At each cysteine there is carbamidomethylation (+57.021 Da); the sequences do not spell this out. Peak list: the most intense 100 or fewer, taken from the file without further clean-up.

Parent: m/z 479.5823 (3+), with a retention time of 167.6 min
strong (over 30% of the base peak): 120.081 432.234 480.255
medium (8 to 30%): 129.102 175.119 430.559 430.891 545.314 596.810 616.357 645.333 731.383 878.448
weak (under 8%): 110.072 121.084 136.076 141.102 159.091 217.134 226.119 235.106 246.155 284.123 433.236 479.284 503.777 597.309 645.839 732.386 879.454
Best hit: FPADKFDALWAR, probability 0.99
Chemical formula: C69H97N17O17 | Theoretical neutral mass: 1435.7248 Da | Precursor error: +0.2 ppm | Cleavages seen: 10 of 11 | Taxon: Pseudomonas putida | Neutral mass: 1435.725 Da
Fragment ions: immonium F (120.081), immonium F 13C (121.084), immonium W (159.091), y1 (175.119), a2 (217.134), y2 (246.155), int. PAD (284.123), y11(3+) (430.559), y11(3+) 13C (430.891), y3 (432.234), y3 13C (433.236), y8(2+) (503.777), y4 (545.314), y10(2+) (596.810), y10(2+) 13C (597.309), y5 (616.357), y11(2+) (645.333), y11(2+) 13C (645.839), y6 (731.383), y6 13C (732.386), y7 (878.448), y7 13C (879.454)

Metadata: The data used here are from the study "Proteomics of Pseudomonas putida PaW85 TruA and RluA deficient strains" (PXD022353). The biological material was derived from Pseudomonas putida KT2440. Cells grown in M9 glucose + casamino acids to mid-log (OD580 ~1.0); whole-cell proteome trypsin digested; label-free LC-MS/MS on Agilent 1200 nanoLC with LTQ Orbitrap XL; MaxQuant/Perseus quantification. Sample conditions: strain: PaW85 (KT2440 isogenic); material: whole cells; genotype: wild type; medium: M9 glucose + casamino acids; time: mid-log phase. Proteins were subjected to digestion with trypsin. Instrument for these spectra: LTQ Orbitrap XL.